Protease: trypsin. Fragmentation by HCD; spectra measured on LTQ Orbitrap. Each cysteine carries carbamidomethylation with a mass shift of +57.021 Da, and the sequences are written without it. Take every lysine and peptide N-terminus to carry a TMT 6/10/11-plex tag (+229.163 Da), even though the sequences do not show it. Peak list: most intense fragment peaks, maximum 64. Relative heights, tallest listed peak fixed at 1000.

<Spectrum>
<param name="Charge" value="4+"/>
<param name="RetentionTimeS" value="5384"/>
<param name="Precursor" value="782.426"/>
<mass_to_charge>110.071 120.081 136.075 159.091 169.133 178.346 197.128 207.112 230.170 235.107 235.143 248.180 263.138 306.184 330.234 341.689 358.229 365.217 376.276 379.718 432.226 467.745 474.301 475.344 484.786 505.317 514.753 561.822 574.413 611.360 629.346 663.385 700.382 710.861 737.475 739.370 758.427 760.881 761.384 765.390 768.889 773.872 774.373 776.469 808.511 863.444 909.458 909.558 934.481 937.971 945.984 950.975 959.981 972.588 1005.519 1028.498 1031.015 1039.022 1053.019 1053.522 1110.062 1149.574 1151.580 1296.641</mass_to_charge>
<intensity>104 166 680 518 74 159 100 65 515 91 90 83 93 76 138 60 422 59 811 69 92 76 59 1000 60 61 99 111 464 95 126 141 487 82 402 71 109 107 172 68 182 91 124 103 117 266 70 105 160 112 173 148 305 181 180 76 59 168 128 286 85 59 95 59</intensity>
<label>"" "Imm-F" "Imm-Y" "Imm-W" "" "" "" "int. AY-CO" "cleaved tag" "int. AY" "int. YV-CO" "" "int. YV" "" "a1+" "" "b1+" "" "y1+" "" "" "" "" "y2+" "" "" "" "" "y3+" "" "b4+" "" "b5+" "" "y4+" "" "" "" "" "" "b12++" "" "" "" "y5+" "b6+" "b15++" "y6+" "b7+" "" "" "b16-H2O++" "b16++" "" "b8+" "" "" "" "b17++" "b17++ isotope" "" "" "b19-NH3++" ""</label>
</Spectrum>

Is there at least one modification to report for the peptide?
Nope.

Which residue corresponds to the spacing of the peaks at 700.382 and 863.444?
Spacing 163.062 -> tyrosine (Y), residue mass 163.063.

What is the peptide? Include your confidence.
- QPSSAYAAFNNRPPSTWLTAYVVK (0.99)

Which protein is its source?
Complement C3 (C3, P01027, Mus musculus), residues 1061 to 1084.